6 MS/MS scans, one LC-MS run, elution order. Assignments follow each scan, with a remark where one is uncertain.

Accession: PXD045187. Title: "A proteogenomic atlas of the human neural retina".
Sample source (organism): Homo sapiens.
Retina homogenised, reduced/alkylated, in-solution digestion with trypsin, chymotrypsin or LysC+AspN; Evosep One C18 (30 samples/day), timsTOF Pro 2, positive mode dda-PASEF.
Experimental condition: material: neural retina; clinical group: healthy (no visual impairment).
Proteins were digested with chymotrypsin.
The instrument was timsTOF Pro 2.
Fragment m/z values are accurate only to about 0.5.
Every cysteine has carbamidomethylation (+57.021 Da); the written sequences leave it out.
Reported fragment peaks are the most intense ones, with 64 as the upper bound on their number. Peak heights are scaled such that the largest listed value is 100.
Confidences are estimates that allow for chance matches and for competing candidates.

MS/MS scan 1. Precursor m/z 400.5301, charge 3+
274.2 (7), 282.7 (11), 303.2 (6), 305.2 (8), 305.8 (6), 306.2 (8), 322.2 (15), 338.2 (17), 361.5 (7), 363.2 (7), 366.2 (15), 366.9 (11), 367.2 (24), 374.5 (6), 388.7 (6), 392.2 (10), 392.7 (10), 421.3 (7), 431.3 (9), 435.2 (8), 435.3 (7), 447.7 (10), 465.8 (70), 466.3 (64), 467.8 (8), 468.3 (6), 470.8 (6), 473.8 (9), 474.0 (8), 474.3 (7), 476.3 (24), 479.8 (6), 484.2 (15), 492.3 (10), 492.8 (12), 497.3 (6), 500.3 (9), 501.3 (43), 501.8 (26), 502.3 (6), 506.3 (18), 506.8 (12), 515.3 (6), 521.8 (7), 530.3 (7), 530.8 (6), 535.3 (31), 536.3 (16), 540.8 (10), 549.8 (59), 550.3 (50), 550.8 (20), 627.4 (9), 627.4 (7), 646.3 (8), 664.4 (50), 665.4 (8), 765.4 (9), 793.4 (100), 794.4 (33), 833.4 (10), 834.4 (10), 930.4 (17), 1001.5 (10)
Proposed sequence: TPAHEENVRF
Probability: 0.99
Elemental formula: C52H78N16O17; Mass error: -3.8 ppm; Matched intensity: 47%; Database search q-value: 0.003; Species: Homo sapiens; Order not fixed by the main ion series: R9-F10
Ion assignments:
mz,ion
305.2,y_2-17
322.2,y_2
367.2,y_9^3+
421.3,y_3
465.8,y_7^2+
492.3,y_8-18^2+
501.3,y_8^2+
535.3,y_4
540.8,y_9-18^2+
549.8,y_9^2+
646.3,y_5-18
664.4,y_5
665.4,b_6
793.4,y_6
794.4,y_6 13C
930.4,y_7
1001.5,y_8

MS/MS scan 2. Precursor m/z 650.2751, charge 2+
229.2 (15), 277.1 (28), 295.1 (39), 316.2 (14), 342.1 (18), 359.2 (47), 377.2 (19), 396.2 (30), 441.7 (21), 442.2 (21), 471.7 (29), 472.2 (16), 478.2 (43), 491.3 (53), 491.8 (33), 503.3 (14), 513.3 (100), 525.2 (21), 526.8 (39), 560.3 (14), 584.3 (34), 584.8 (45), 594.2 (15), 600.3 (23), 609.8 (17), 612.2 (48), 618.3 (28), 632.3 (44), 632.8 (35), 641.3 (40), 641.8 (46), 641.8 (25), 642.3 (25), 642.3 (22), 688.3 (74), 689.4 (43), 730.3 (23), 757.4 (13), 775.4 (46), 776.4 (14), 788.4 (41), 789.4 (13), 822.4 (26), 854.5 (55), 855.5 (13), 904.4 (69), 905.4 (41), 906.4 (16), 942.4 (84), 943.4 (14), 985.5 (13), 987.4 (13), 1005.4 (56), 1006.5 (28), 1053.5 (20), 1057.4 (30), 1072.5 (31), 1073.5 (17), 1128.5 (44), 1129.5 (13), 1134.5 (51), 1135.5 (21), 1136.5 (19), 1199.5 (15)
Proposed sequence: unassigned

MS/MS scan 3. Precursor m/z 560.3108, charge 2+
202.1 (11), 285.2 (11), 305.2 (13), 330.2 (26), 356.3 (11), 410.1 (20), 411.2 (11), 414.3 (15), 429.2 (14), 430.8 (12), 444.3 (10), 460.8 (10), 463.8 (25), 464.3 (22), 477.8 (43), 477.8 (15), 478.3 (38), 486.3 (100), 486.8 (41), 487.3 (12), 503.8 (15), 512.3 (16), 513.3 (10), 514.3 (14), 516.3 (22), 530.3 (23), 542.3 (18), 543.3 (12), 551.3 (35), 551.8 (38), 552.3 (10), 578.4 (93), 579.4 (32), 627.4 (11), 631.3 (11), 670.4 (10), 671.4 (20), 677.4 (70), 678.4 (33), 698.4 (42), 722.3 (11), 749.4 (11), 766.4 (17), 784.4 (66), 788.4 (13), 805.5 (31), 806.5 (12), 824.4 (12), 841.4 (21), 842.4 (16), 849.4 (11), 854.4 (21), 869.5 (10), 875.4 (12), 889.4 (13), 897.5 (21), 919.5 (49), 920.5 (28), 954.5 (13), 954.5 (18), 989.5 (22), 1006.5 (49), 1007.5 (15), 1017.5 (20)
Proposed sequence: no confident match

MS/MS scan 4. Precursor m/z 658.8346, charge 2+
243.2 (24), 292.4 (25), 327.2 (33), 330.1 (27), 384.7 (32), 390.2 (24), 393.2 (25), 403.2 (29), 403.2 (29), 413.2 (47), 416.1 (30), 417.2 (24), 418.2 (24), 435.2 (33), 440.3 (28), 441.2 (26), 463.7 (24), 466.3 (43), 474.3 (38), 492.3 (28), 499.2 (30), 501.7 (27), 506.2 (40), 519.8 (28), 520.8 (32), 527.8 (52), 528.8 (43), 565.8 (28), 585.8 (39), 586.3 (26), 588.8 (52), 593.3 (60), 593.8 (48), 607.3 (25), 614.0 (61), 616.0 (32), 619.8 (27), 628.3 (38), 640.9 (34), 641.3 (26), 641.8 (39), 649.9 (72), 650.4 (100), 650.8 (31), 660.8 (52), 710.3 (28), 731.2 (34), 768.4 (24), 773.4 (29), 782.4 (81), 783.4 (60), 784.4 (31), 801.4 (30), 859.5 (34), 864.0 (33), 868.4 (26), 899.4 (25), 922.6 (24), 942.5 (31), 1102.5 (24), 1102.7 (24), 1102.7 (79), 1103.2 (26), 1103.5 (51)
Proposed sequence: no peptide assigned

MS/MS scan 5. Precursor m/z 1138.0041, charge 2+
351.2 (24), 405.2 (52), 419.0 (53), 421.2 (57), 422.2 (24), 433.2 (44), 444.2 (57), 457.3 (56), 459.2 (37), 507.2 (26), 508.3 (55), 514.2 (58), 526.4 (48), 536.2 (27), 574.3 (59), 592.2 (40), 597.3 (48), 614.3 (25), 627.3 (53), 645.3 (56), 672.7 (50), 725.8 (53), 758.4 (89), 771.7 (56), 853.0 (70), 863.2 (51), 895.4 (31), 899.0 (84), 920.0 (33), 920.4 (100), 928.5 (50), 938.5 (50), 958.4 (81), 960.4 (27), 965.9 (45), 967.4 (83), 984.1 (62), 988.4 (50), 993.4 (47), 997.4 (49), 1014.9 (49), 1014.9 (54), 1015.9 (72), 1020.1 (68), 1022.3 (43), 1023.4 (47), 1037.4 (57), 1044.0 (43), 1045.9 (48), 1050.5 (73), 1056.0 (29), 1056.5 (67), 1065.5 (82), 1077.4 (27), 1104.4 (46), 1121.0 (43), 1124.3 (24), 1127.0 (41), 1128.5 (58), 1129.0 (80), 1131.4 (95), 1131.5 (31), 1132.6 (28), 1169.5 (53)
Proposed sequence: unidentified

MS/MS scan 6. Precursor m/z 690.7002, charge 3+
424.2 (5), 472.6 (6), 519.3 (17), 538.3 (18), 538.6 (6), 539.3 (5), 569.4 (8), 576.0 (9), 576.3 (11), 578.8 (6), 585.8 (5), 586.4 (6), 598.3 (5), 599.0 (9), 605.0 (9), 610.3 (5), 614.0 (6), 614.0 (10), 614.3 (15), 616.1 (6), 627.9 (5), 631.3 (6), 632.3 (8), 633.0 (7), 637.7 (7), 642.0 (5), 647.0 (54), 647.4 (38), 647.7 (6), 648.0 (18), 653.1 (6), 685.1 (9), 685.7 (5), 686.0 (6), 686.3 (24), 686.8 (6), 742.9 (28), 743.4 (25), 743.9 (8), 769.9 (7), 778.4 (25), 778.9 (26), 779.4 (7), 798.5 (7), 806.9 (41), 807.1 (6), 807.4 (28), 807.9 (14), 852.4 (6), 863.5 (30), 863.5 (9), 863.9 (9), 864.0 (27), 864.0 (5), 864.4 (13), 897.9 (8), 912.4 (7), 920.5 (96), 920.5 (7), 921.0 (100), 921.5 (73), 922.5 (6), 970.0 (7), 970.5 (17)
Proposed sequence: NDSQRQATKDAGVIAGLNVL
Probability: 0.98
Elemental formula: C86H148N28O31; Mass error: -3.7 ppm; Matched intensity: 32%; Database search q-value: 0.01; Order not fixed by the main ion series: N1-G12
Ion assignments:
mz,ion
569.4,y_6-17
576.3,b_17^3+ or y_12-18^2+
586.4,y_6
647.4,b_19^3+
685.1,prec-18^3+
686.3,b_13^2+
742.9,b_14^2+
778.4,b_15^2+
798.5,y_8
806.9,b_16^2+
863.5,b_17^2+
920.5,b_18^2+